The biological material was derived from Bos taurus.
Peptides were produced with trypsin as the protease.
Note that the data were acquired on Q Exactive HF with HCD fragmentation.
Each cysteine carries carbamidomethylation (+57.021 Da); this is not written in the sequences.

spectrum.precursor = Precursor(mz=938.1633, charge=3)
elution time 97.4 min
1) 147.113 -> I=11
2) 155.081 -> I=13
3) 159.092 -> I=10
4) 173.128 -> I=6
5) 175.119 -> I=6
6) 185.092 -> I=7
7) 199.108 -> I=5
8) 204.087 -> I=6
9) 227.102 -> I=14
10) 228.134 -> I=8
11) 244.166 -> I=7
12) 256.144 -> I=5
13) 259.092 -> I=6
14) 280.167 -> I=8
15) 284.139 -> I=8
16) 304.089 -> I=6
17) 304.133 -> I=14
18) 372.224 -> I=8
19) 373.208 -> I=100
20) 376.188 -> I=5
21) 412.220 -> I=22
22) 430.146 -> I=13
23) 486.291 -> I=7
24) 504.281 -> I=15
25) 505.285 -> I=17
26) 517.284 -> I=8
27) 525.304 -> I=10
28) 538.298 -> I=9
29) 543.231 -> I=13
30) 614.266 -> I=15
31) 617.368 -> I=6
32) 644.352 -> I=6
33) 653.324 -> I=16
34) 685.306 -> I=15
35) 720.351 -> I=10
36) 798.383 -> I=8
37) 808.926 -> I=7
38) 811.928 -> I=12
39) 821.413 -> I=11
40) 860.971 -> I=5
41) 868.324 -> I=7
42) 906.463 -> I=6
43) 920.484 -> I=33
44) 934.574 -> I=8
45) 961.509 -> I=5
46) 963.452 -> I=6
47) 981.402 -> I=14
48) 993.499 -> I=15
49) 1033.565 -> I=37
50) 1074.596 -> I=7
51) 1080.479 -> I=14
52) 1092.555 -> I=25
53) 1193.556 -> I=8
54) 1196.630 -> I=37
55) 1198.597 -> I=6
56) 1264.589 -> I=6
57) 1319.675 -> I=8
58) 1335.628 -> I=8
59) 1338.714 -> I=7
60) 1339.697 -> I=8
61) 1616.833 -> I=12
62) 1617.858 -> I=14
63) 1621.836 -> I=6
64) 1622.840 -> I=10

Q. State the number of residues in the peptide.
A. 26 amino acid residues.

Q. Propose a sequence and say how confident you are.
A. SLSHIDPAVLYPSLNIVSFDSAIPEK [0.99]

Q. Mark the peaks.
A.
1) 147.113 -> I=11 y1
2) 155.081 -> I=13 unassigned
3) 159.092 -> I=10 unassigned
4) 173.128 -> I=6 a2
5) 175.119 -> I=6 unassigned
6) 185.092 -> I=7 internal PS
7) 199.108 -> I=5 internal PE-CO
8) 204.087 -> I=6 unassigned
9) 227.102 -> I=14 internal PE
10) 228.134 -> I=8 internal LN
11) 244.166 -> I=7 unassigned
12) 256.144 -> I=5 unassigned
13) 259.092 -> I=6 unassigned
14) 280.167 -> I=8 unassigned
15) 284.139 -> I=8 unassigned
16) 304.089 -> I=6 unassigned
17) 304.133 -> I=14 unassigned
18) 372.224 -> I=8 unassigned
19) 373.208 -> I=100 y3
20) 376.188 -> I=5 unassigned
21) 412.220 -> I=22 internal PSLN
22) 430.146 -> I=13 unassigned
23) 486.291 -> I=7 y4
24) 504.281 -> I=15 unassigned
25) 505.285 -> I=17 unassigned
26) 517.284 -> I=8 b10++
27) 525.304 -> I=10 internal PSLNI
28) 538.298 -> I=9 b5
29) 543.231 -> I=13 unassigned
30) 614.266 -> I=15 unassigned
31) 617.368 -> I=6 unassigned
32) 644.352 -> I=6 y6
33) 653.324 -> I=16 b6
34) 685.306 -> I=15 unassigned
35) 720.351 -> I=10 unassigned
36) 798.383 -> I=8 unassigned
37) 808.926 -> I=7 y15++
38) 811.928 -> I=12 unassigned
39) 821.413 -> I=11 b8
40) 860.971 -> I=5 b16++
41) 868.324 -> I=7 unassigned
42) 906.463 -> I=6 y8
43) 920.484 -> I=33 b9
44) 934.574 -> I=8 unassigned
45) 961.509 -> I=5 unassigned
46) 963.452 -> I=6 unassigned
47) 981.402 -> I=14 unassigned
48) 993.499 -> I=15 y9
49) 1033.565 -> I=37 b10
50) 1074.596 -> I=7 unassigned
51) 1080.479 -> I=14 unassigned
52) 1092.555 -> I=25 y10
53) 1193.556 -> I=8 unassigned
54) 1196.630 -> I=37 b11
55) 1198.597 -> I=6 unassigned
56) 1264.589 -> I=6 unassigned
57) 1319.675 -> I=8 y12
58) 1335.628 -> I=8 unassigned
59) 1338.714 -> I=7 unassigned
60) 1339.697 -> I=8 unassigned
61) 1616.833 -> I=12 y15
62) 1617.858 -> I=14 unassigned
63) 1621.836 -> I=6 unassigned
64) 1622.840 -> I=10 unassigned

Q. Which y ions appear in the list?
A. y1, y3, y4, y6, y8, y9, y10, y12 and y15.

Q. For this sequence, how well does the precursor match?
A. The calculated value is m/z 938.1638, and the resulting error is -0.5 ppm.